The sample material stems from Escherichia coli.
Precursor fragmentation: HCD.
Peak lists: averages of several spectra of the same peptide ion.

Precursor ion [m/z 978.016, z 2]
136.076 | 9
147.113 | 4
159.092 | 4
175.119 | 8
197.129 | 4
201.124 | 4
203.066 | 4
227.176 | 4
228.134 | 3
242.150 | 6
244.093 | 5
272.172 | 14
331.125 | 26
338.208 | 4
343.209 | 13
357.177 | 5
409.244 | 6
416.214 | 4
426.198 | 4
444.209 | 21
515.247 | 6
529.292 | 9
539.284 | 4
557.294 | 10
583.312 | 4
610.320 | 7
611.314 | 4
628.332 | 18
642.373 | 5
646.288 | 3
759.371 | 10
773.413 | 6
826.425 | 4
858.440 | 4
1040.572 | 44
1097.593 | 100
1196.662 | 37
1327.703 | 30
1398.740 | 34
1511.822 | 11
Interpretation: SDQLLAMVGPGLMLWAPR
Certainty: high, 99%
Modifications: none | Molecular formula: C88H143N23O23S2 | Explained intensity: 90% | Bond coverage: 14 of 17 | Taxon: Escherichia coli | Stretches of unproven order: S1-D2, P10-L12
Fragment matches: immonium W 159.092, y_1 175.119, b_2 203.066, internal LL 227.176, internal QL 242.150, internal DQ 244.093, y_2 272.172, b_3 331.125, y_3 343.209, internal DQL 357.177, a_4 416.214, b_4-H2O 426.198, b_4 444.209, y_4 529.292, b_5-H2O 539.284, b_5 557.294, b_6-H2O 610.320, b_6-H2O 13C 611.314, b_6 628.332, y_5 642.373, b_7 759.371, y_6 773.413, b_8 858.440, y_9 1040.572, y_10 1097.593, y_11 1196.662, y_12 1327.703, y_13 1398.740, y_14 1511.822